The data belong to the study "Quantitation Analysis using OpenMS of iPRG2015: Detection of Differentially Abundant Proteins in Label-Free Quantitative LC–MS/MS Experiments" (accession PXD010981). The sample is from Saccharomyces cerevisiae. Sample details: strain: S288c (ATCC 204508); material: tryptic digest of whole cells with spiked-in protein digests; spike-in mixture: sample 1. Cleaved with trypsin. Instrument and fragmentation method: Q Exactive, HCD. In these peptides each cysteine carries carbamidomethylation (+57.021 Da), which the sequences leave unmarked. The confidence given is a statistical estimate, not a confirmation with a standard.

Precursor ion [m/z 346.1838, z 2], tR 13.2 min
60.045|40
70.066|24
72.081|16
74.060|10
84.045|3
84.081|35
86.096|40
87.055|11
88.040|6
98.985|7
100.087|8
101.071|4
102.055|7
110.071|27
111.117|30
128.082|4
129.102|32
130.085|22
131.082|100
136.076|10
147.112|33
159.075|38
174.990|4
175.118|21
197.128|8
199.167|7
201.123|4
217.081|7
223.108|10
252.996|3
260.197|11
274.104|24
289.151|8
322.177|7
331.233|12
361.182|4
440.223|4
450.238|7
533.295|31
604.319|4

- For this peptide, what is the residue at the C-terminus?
  Lysine (K).

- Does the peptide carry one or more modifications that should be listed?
  Nope.

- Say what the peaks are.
  60.045 a1; 84.081 Imm-K-NH3; 86.096 Imm-L/I; 88.040 Imm-D; 129.102 y1-H2O; 130.085 y1-NH3; 131.082 a2; 147.112 y1; 159.075 b2; 260.197 y2; 274.104 internal ASD; 331.233 y3; 533.295 y5; 604.319 y6

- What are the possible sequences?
  SASDALK
Match confidence: 98%